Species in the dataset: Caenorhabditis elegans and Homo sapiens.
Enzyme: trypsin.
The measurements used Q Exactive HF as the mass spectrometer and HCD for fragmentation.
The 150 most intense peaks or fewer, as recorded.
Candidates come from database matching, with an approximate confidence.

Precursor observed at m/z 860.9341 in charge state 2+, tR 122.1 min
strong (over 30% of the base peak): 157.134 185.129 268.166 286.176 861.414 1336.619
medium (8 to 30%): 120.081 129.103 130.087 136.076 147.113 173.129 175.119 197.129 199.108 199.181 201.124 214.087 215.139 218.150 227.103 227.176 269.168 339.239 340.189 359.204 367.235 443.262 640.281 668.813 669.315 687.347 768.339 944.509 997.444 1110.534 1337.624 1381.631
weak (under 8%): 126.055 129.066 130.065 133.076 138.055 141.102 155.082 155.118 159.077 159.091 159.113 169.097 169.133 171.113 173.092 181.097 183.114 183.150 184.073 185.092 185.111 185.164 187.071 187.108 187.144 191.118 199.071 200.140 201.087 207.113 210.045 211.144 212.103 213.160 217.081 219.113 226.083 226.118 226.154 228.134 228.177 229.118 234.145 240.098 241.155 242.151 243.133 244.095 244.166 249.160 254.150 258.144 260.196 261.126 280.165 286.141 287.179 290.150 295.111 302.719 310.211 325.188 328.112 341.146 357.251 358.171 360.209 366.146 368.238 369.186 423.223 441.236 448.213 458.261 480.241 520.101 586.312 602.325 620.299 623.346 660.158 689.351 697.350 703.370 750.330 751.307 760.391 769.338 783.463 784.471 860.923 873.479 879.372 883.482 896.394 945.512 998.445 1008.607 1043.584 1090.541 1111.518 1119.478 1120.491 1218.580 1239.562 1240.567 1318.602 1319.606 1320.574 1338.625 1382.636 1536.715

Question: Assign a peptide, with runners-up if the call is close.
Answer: AITVPELTQQC(cam)FDAK
P(correct): 99%

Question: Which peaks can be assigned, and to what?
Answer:
268.166	b3-H2O
1336.619	y11
286.176	b3
185.129	b2
157.134	a2
1337.624	y11 isotope
227.103	internal-PE
120.081	F immonium
129.103	y1-H2O
367.235	b4-H2O
147.113	y1
218.150	y2
997.444	y8
201.124	y2-NH3
1110.534	y9
199.108	internal-PE-CO
340.189	internal-PEL
640.281	y5
130.087	y1-NH3
768.339	y6
197.129	internal-VP
668.813	y11++
269.168	b3-H2O isotope
669.315	y11++ isotope
215.139	internal-IT
1239.562	y10
896.394	y7
287.179	b3 isotope
187.071	internal-DA
1338.625	y11 2nd isotope
998.445	y8 isotope
480.241	y4
751.307	y6-NH3
1319.606	y11-NH3
879.372	y7-NH3
697.350	internal-PELTQQ
200.140	y2-H2O
750.330	y6-H2O
169.133	internal-VP-CO
358.171	internal-TQQ
769.338	y6 isotope
441.236	internal-PELT
1318.602	y11-H2O
1240.567	y10 isotope
159.077	internal-DA-CO
368.238	b4-H2O isotope
1536.715	y13
187.144	internal-IT-CO
243.133	internal-EL

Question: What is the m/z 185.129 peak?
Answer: Identity of m/z 185.129: b2 - the first 2 residues (AI), charge 1+.

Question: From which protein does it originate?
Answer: Tubulin beta-1 chain (mec-7, P12456, Caenorhabditis elegans), residues 283 to 297.